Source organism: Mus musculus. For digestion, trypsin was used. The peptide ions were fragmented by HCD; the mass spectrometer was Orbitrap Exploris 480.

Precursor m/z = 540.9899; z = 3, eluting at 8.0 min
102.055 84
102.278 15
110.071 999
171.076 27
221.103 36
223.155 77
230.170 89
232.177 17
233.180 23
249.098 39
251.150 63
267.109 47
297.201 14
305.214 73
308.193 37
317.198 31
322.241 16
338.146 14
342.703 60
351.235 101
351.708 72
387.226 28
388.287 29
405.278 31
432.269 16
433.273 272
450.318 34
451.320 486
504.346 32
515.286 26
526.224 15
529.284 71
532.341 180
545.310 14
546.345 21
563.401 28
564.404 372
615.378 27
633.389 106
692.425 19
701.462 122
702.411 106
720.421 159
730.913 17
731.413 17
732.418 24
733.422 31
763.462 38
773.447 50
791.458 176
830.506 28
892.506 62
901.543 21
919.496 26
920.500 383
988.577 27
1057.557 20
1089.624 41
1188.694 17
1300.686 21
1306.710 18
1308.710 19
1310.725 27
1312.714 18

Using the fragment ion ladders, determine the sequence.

The precursor has m/z 540.9899 and charge 3+, which gives a neutral mass of 1619.948 Da.

y ions, from the C-terminus, starting at water plus a proton (19.018):
y1 451.320: +432.302 = K(+304.21)
y2 564.404: +113.084 = L/I
y3 701.462: +137.058 = H
y4 830.506: +129.044 = E
y5 901.543: +71.037 = A
y6 988.577: +87.034 = S
y7 1089.624: +101.047 = T
y8 1188.694: +99.070 = V
Last y ion to MH+: 432.26 = Q with the terminal +304.21

b ladder (N-terminus first), start = proton (1.007):
b1 433.273: +432.266 = Q with the terminal +304.21
b2 532.341: +99.068 = V
b3 633.389: +101.048 = T
b4 720.421: +87.032 = S
b5 791.458: +71.037 = A
b6 920.500: +129.042 = E
b7 1057.557: +137.057 = H
Subtracting water and the last b ion from MH+: 545.39 = a gap that fits K(+304.21) + L/I (order open)

Assigned peptide [TMTpro]-QVTSAEHLK[TMTpro], theoretical mass 1619.949 Da. Caveat: nothing in these steps tells L from I.

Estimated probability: 0.99
What each peak is: imm(E) = 102.06 | imm(H) = 110.07 | int(HL-28) = 223.16 | int(EH-18) = 249.10 | int(HL) = 251.15 | int(EH) = 267.11 | cleaved tag = 305.21 | int(AEH) = 338.15 | y3^2 = 351.24 | a1 = 405.28 | b1 = 433.27 | y1 = 451.32 | a2 = 504.35 | b7^2 = 529.28 | b2 = 532.34 | y7^2 = 545.31 | y2 = 564.40 | b3-18 = 615.38 | b3 = 633.39 | a4 = 692.43 | y3 = 701.46 | b4-18 = 702.41 | b4 = 720.42 | a5 = 763.46 | b5-18 = 773.45 | b5 = 791.46 | y4 = 830.51 | a6 = 892.51 | y5 = 901.54 | b6 = 920.50 | y6 = 988.58 | b7 = 1057.56 | y7 = 1089.62 | y8 = 1188.69